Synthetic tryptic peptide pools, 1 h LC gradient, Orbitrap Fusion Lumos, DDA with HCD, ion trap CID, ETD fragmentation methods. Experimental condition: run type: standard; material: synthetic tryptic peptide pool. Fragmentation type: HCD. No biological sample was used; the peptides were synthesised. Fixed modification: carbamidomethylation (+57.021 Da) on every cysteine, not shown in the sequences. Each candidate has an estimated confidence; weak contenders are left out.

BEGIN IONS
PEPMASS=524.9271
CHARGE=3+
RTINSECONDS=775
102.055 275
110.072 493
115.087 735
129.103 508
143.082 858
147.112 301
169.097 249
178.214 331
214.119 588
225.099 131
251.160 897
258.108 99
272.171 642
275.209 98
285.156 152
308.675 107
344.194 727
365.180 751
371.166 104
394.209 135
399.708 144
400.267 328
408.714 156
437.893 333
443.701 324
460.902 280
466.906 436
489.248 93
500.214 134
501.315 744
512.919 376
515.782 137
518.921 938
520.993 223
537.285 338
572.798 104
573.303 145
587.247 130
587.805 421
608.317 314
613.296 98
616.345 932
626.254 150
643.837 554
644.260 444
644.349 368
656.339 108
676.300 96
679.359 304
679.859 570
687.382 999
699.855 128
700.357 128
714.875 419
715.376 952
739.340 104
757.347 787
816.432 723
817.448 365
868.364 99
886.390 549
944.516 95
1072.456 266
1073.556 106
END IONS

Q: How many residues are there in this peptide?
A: A total of 15 residues.

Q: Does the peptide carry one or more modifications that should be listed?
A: Negative.

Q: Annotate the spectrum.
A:
* 102.06 = imm. E
* 110.07 = imm. H
* 225.10 = SH internal
* 251.16 = y4 2+
* 272.17 = y2
* 308.68 = y5 2+
* 344.19 = y6 2+
* 399.71 = y7-H2O 2+
* 400.27 = y3
* 408.71 = y7 2+
* 437.89 = y12 3+
* 443.70 = b9 2+
* 466.91 = y13 3+
* 500.21 = b5
* 501.32 = y4
* 518.92 = prec-H2O 3+
* 537.29 = y10 2+
* 587.25 = b6
* 587.81 = y11 2+
* 616.35 = y5
* 626.25 = b7-H2O
* 644.26 = b7
* 656.34 = y12 2+
* 687.38 = y6
* 739.34 = b8-H2O
* 757.35 = b8
* 816.43 = y7
* 817.45 = y7 M+1
* 868.36 = b9-H2O
* 886.39 = b9
* 1072.46 = b11
* 1073.56 = y10

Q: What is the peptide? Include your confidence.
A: SSSHTSGIEADTKPR [0.99]